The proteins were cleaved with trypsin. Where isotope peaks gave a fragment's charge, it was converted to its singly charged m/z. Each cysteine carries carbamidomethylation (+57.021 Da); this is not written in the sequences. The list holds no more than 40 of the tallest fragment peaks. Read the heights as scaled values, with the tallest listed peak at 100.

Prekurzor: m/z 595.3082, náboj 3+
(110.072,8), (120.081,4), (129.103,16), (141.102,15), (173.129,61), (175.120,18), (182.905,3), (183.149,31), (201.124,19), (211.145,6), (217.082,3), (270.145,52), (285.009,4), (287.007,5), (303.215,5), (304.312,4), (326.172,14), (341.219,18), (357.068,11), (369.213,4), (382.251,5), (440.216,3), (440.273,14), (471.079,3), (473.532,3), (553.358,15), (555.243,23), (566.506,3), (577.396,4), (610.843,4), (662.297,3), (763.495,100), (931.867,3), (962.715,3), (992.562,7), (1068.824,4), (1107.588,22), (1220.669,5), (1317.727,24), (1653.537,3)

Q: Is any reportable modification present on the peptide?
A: Yes, the peptide has phosphorylation on S3.

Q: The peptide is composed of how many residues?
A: 15 residues in total.

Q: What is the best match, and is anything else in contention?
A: SLS(+79.97)VPLDNDPILHKR
Est. probability: 95%
Runners-up: none

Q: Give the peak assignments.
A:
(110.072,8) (H immonium), (120.081,4) (none), (129.103,16) (none), (141.102,15) (none), (173.129,61) (a2), (175.120,18) (y1), (182.905,3) (none), (183.149,31) (internal PL-CO), (201.124,19) (b2), (211.145,6) (internal PL), (217.082,3) (none), (270.145,52) (b3-H3PO4), (285.009,4) (none), (287.007,5) (none), (303.215,5) (y2), (304.312,4) (none), (326.172,14) (internal PLD), (341.219,18) (none), (357.068,11) (none), (369.213,4) (b4-H3PO4), (382.251,5) (y6^2), (440.216,3) (internal PLDN), (440.273,14) (y3), (471.079,3) (none), (473.532,3) (none), (553.358,15) (y4), (555.243,23) (internal PLDND), (566.506,3) (none), (577.396,4) (none), (610.843,4) (y10^2), (662.297,3) (none), (763.495,100) (y6), (931.867,3) (none), (962.715,3) (none), (992.562,7) (y8), (1068.824,4) (none), (1107.588,22) (y9), (1220.669,5) (y10), (1317.727,24) (y11), (1653.537,3) (none)

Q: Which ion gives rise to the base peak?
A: The ion observed at m/z 763.495 is y6. It represents the last 6 residues (PILHKR), charge 1+.

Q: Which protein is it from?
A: CKK domain-containing protein (A0A913WX81), residues 901 to 915 (shared; other genes: 1).

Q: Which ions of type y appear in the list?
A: y1, y2, y3, y4, y6, y8, y9, y10 and y11.